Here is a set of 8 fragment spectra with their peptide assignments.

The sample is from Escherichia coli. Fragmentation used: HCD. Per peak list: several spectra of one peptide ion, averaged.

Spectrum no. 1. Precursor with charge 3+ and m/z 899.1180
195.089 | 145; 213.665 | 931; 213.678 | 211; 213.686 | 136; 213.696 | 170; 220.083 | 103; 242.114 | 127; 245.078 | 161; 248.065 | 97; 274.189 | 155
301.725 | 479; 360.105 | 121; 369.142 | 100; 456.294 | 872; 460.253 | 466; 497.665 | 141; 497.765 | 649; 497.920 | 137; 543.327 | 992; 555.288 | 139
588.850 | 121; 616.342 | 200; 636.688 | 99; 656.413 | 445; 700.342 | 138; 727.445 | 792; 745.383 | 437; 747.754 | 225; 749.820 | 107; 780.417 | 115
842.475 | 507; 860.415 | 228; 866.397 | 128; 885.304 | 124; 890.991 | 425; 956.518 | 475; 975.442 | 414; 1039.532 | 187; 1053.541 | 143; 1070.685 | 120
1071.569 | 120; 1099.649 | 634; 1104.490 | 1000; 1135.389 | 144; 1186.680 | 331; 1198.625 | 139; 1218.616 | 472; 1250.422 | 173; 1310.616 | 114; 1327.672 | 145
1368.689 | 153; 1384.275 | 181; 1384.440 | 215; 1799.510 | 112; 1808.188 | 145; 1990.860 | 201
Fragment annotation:
456.29 → y(4)+
543.33 → y(5)+ +S
656.41 → y(6)+ +L
727.45 → y(7)+ +A
842.48 → y(8)+ +D
956.52 → y(9)+ +N
1198.63 → y(11)+ +QN
1327.67 → y(12)+ +E
1218.62 → y(22)++
1039.53 → b(10)+
1368.69 → b(13)+ +SLE
1053.54 → y(10)-NH3+
242.11 → b(3)-H2O+
Rank 1: ASTPAQRQQASLEEQNNDALSPAIR
Certainty: strong, 90%
Explained intensity: 34%
Residues whose order the peaks leave open: A1-T3, P4-A10, S11-E13, Q15-N16, P22-R25

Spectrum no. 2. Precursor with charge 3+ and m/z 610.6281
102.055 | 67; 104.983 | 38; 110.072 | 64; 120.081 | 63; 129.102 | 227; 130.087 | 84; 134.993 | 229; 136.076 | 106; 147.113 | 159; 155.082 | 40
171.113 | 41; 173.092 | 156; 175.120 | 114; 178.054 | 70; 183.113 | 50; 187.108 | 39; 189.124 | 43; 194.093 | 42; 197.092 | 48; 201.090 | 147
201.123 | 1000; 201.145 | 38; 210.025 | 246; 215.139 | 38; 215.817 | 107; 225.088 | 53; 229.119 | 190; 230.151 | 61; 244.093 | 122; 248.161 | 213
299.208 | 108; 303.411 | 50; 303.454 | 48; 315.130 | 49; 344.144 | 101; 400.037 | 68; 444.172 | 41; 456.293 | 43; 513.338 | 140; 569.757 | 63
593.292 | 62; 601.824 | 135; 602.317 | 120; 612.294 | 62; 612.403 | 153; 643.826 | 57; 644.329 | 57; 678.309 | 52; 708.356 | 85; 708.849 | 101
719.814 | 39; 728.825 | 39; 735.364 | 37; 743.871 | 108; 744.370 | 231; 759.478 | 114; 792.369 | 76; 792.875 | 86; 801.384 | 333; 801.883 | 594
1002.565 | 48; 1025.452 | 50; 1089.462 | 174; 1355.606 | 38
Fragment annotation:
147.11 → y(1)+ +K
248.16 → y(2)+ +T
643.83 → y(10)++
708.36 → y(11)++ +E
743.87 → y(12)++ +A
801.38 → y(13)++ +D
229.12 → b(2)+ +DL
344.14 → b(3)+ +D
129.10 → y(1)-H2O+
130.09 → y(1)-NH3+
230.15 → y(2)-H2O+
735.36 → y(12)-NH3++
792.37 → y(13)-H2O++
792.88 → y(13)-NH3++
201.12 → a(2)+
102.06 → imm E
110.07 → imm H
644.33 → y(10)++ isotope
708.85 → y(11)++ isotope
801.88 → y(13)++ isotope
Rank 1: DLDAEC(cam)LHRTELETK
Certainty: strong, 90%
Explained intensity: 50%
Residues whose order the peaks leave open: D1-L2, C6-E13

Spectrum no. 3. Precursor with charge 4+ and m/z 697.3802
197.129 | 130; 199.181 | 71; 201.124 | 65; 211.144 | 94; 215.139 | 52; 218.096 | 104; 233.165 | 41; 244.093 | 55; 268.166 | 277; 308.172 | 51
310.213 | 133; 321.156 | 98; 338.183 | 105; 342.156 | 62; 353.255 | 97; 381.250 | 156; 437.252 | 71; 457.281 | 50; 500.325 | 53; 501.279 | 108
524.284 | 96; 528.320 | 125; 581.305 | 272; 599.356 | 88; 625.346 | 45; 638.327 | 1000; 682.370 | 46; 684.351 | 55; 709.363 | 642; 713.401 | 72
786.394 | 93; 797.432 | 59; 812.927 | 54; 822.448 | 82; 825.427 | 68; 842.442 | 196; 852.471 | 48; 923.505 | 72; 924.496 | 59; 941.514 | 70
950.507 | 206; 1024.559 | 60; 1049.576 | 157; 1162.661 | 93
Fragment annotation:
338.18 → y(2)+ +YR
437.25 → y(3)+ +V
524.28 → y(4)+ +S
581.31 → y(5)+ +G
638.33 → y(6)+ +G
709.36 → y(7)+ +A
822.45 → y(8)+ +I
950.51 → y(10)+ +GA
1049.58 → y(11)+ +V
1162.66 → y(12)+ +L
923.51 → y(19)++
268.17 → b(3)+ +APV
381.25 → b(4)+ +I
528.32 → b(5)+ +F
599.36 → b(6)+ +A
713.40 → b(7)+ +N
842.44 → b(8)+ +E
941.51 → b(9)+ +V
812.93 → b(16)++
321.16 → y(2)-NH3+
353.26 → a(4)+
500.33 → a(5)+
197.13 → PV internal
244.09 → NE internal
308.17 → GHL internal
310.21 → PVI internal
342.16 → FGH internal
457.28 → PVIF internal
Rank 1: APVIFANEVATGLFGHLVGAIAGGSVYR
Certainty: very strong, 99%
Explained intensity: 81%
Residues whose order the peaks leave open: A1-V3, A10-H16, G19-A20, Y27-R28

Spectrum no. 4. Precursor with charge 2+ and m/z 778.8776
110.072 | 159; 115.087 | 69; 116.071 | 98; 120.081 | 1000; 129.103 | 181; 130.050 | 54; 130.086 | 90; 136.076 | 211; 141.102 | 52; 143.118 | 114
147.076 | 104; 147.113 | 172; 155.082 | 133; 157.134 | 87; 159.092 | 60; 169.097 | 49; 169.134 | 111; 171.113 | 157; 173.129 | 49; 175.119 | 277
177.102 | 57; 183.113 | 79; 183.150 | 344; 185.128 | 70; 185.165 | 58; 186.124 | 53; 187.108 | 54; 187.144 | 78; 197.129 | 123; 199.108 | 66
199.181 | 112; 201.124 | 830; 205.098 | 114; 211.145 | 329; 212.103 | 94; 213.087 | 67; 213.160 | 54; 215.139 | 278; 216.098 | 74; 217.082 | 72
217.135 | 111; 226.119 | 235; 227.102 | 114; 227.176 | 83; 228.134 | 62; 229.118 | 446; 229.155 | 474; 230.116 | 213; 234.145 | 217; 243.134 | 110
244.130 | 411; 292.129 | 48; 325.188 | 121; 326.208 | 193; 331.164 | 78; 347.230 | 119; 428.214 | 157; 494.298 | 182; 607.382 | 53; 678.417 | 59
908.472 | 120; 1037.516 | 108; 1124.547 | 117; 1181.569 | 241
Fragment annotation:
147.11 → y(1)+ +K
234.15 → y(2)+ +S
347.23 → y(3)+ +L
494.30 → y(4)+ +F
607.38 → y(5)+ +L
678.42 → y(6)+ +A
908.47 → y(8)+ +DD
1037.52 → y(9)+ +E
1124.55 → y(10)+ +S
1181.57 → y(11)+ +G
229.12 → b(2)+ +DL
129.10 → y(1)-H2O+
130.09 → y(1)-NH3+
201.12 → a(2)+
292.13 → FGS internal
120.08 → imm F
Rank 1: DLFGSEDDALFLSK
Certainty: very strong, 99%
Explained intensity: 39%
Residues whose order the peaks leave open: D1-L2

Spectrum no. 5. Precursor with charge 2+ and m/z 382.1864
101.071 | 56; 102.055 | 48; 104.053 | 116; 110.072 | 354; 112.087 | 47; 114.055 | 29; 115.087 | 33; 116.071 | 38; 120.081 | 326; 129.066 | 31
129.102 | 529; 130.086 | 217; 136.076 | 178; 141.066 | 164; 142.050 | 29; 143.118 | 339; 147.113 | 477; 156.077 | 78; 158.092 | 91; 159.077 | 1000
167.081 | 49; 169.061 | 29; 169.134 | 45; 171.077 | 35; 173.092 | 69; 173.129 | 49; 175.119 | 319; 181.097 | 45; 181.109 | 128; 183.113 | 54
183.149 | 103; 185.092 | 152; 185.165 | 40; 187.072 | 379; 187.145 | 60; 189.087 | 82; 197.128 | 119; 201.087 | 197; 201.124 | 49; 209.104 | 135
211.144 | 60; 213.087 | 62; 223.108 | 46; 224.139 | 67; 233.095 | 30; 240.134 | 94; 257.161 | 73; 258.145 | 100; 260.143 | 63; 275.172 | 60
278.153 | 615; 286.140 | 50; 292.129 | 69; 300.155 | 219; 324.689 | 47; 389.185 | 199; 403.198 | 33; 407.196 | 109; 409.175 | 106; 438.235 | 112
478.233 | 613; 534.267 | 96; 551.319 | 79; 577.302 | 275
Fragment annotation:
147.11 → y(1)+ +K
278.15 → y(2)+ +M
407.20 → y(3)+ +E
478.23 → y(4)+ +A
577.30 → y(5)+ +V
187.07 → b(2)+ +DA
286.14 → b(3)+ +V
129.10 → y(1)-H2O+
130.09 → y(1)-NH3+
260.14 → y(2)-H2O+
389.19 → y(3)-H2O+
169.06 → b(2)-H2O+
159.08 → a(2)+
258.15 → a(3)+
173.09 → AE-CO internal
201.09 → AE internal
300.16 → VAE internal
102.06 → imm E
104.05 → imm M
Rank 1: DAVAEMK
Certainty: very strong, 99%
Explained intensity: 55%
Residues whose order the peaks leave open: D1-A2

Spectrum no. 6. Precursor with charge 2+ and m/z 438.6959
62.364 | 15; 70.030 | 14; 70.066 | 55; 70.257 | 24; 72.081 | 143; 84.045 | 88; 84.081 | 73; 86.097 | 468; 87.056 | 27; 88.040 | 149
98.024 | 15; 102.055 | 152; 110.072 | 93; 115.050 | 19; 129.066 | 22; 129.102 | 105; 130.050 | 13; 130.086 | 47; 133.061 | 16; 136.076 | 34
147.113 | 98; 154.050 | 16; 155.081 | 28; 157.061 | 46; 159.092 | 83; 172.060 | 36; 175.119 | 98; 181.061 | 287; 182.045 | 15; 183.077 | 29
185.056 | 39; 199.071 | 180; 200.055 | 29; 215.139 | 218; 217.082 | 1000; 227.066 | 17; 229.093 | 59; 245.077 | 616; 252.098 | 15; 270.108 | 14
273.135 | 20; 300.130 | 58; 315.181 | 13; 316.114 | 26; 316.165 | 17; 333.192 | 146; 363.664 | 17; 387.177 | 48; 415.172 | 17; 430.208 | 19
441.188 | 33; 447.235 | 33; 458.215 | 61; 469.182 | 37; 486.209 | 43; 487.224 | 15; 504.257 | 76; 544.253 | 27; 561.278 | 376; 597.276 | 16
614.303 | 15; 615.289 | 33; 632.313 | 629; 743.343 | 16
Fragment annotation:
147.11 → y(1)+ +K
333.19 → y(2)+ +W
447.24 → y(3)+ +N
504.26 → y(4)+ +G
561.28 → y(5)+ +G
632.31 → y(6)+ +A
245.08 → b(2)+ +DE
316.11 → b(3)+ +A
129.10 → y(1)-H2O+
130.09 → y(1)-NH3+
315.18 → y(2)-H2O+
316.17 → y(2)-NH3+
430.21 → y(3)-NH3+
544.25 → y(5)-NH3+
615.29 → y(6)-NH3+
743.34 → y(7)-H2O+
227.07 → b(2)-H2O+
88.04 → a(1)+
217.08 → a(2)+
115.05 → GG internal
129.07 → AG internal
229.09 → GGN internal
300.13 → AGGN internal
415.17 → GGNW internal
84.05 → imm E-H2O
84.08 → imm K-NH3
87.06 → imm N
102.06 → imm E
159.09 → imm W
Rank 1: DEAGGNWK
Certainty: very strong, 99%
Explained intensity: 64%
Residues whose order the peaks leave open: D1-E2

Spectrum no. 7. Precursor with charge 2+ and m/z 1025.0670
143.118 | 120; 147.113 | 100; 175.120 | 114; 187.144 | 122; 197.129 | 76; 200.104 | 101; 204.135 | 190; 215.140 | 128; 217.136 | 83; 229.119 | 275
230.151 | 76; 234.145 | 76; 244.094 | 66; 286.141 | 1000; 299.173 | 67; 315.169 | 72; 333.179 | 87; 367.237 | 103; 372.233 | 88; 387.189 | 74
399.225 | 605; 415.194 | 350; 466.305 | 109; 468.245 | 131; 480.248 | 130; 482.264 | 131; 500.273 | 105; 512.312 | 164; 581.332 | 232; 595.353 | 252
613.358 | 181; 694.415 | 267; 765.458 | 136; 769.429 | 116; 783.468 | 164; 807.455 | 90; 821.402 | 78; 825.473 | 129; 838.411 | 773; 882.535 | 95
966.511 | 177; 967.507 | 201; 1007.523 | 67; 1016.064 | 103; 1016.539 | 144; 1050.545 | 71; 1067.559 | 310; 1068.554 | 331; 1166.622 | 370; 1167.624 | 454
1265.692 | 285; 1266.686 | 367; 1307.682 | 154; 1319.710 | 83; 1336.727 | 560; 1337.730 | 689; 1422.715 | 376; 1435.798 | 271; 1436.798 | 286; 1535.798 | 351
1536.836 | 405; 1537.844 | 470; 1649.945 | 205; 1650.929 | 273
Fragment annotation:
147.11 → y(1)+ +K
204.14 → y(2)+ +G
333.18 → y(3)+ +E
480.25 → y(4)+ +F
967.51 → y(8)+
1068.55 → y(9)+ +T
1167.62 → y(10)+ +V
1266.69 → y(11)+ +V
1337.73 → y(12)+ +A
1436.80 → y(13)+ +V
1537.84 → y(14)+ +T
769.43 → y(14)++
1650.93 → y(15)+ +L
229.12 → b(2)+ +DL
286.14 → b(3)+ +G
399.23 → b(4)+ +I
512.31 → b(5)+ +L
613.36 → b(6)+ +T
783.47 → b(8)+ +VA
882.54 → b(9)+ +V
315.17 → y(3)-H2O+
821.40 → y(7)-H2O+
1050.55 → y(9)-H2O+
1319.71 → y(12)-H2O+
595.35 → b(6)-H2O+
694.42 → b(7)-H2O+
765.46 → b(8)-H2O+
1016.06 → p-H2O++
1016.54 → p-NH3++
187.14 → LT-CO internal
197.13 → LT-H2O internal
215.14 → LT internal
230.15 → TK internal
Rank 1: DLGILTVAVVTKPFN(deam)FEGK
Certainty: very strong, 99%
Explained intensity: 55%
Residues whose order the peaks leave open: D1-L2, K12-N15

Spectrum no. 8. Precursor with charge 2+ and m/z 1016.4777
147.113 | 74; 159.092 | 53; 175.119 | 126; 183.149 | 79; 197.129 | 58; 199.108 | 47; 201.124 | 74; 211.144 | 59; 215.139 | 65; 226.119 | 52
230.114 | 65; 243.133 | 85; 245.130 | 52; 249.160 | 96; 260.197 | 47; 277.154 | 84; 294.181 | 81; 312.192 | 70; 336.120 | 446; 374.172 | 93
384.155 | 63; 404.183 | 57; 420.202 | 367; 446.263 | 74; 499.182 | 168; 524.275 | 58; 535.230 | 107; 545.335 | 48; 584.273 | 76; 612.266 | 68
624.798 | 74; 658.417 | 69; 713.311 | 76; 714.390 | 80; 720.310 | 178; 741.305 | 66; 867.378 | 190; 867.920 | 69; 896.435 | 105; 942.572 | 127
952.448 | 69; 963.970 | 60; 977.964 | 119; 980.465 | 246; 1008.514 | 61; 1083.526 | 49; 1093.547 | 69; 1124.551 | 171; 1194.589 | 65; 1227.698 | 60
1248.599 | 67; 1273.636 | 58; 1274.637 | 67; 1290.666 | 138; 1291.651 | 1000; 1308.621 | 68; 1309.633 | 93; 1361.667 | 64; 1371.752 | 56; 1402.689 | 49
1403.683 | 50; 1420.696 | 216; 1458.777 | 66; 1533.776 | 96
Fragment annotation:
175.12 → y(1)+ +R
420.20 → y(3)+ +NM
535.23 → y(4)+ +N(deam)
720.31 → y(6)+ +GQ
867.38 → y(7)+ +F
980.47 → y(8)+ +L
1093.55 → y(9)+ +I
1194.59 → y(10)+ +T
1291.65 → y(11)+ +P
1420.70 → y(12)+ +E
1533.78 → y(13)+ +L
336.12 → b(3)+ +DGY
499.18 → b(4)+ +Y
612.27 → b(5)+ +L
741.31 → b(6)+ +E
1273.64 → y(11)-H2O+
1274.64 → y(11)-NH3+
1402.69 → y(12)-H2O+
584.27 → a(5)+
713.31 → a(6)+
197.13 → TI-H2O internal
199.11 → PT internal
215.14 → TI internal
243.13 → LE internal
249.16 → YL-CO internal
277.15 → YL internal
294.18 → PTI-H2O internal
312.19 → PTI internal
384.16 → GYY internal
1403.68 → y(12)-H2O+ isotope
Rank 1: DGYYLEPTILFGQN(deam)NMR
Certainty: strong, 95%
Explained intensity: 63%
Residues whose order the peaks leave open: D1-Y3, G12-Q13, N15-M16